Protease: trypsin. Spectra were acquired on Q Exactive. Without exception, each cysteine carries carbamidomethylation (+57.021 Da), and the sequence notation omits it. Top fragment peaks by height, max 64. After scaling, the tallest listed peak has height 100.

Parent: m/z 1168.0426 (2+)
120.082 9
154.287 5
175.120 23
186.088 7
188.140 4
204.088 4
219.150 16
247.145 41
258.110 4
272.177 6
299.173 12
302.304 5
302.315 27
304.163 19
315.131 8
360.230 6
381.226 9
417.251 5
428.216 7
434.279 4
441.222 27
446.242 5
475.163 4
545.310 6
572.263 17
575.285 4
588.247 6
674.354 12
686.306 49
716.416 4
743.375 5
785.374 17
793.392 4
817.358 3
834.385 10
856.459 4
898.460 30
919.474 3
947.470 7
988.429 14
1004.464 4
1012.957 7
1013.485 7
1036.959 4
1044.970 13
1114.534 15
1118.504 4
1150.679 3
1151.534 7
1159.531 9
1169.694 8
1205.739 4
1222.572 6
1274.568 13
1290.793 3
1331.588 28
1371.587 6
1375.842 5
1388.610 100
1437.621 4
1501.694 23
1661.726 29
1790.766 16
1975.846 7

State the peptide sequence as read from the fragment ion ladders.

The neutral mass calculated from the precursor m/z 1168.0426 and charge 2+ is 2334.071 Da.

y ladder, read from the C-terminal end, beginning with water plus a proton (19.018):
y1 175.120: +156.102 = R
y2 304.163: +129.043 = E
y3 441.222: +137.059 = H
y4 572.263: +131.041 = M
y5 686.306: +114.043 = N
y6 785.374: +99.068 = V
y7 898.460: +113.086 = L/I
y8 1013.485: +115.025 = D
y9 1114.534: +101.049 = T
y10 1274.568: +160.034 = C(+57.02)
y11 1331.588: +57.020 = G
y12 1388.610: +57.022 = G
y13 1501.694: +113.084 = L/I
y14 1661.726: +160.032 = C(+57.02)
y15 1790.766: +129.040 = E
y17 1975.846: +185.080 = a mass that would fit A + N, or G + Q
MH+ minus the last y ion: 359.23 = an open gap

The b series goes from the N-terminus, and its starting value is a proton (1.007):
b2 247.145: +246.138 = a mass that would fit F + V
b3 360.230: +113.085 = L/I
b4 417.251: +57.021 = G
b5 545.310: +128.059 = Q
b6 674.354: +129.044 = E
b7 834.385: +160.031 = C(+57.02)
b8 947.470: +113.085 = L/I
b? 1437.621: +490.151 = an open gap

That gives <246.138>LGQECLGGCTDLVNMHER; these steps do not settle the rest. I and L are not distinguished.

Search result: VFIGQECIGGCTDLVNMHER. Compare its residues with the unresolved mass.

The gap of 246.138 is VF, calculated 246.137.
Peptide mass: 2334.056 Da (calculated).

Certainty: 99%
Peaks accounted for: [(120.082, "imm. F"), (175.120, "y1"), (186.088, "int(GQ)"), (219.150, "a2"), (247.145, "b2"), (258.110, "int(QE)"), (299.173, "int(IGQ)"), (304.163, "y2"), (315.131, "int(GQE)"), (360.230, "b3"), (417.251, "b4"), (428.216, "int(IGQE)"), (441.222, "y3"), (446.242, "int(FIGQ)"), (475.163, "int(GQEC)"), (545.310, "b5"), (572.263, "y4"), (674.354, "b6"), (686.306, "y5"), (785.374, "y6"), (817.358, "b7-NH3"), (834.385, "b7"), (898.460, "y7"), (919.474, "a8"), (947.470, "b8"), (988.429, "y17 2+"), (1013.485, "y8"), (1044.970, "y18 2+"), (1114.534, "y9"), (1118.504, "y19 2+"), (1159.531, "precursor-NH3 2+"), (1274.568, "y10"), (1331.588, "y11"), (1371.587, "y12-NH3"), (1388.610, "y12"), (1437.621, "b13"), (1501.694, "y13"), (1661.726, "y14"), (1790.766, "y15"), (1975.846, "y17")]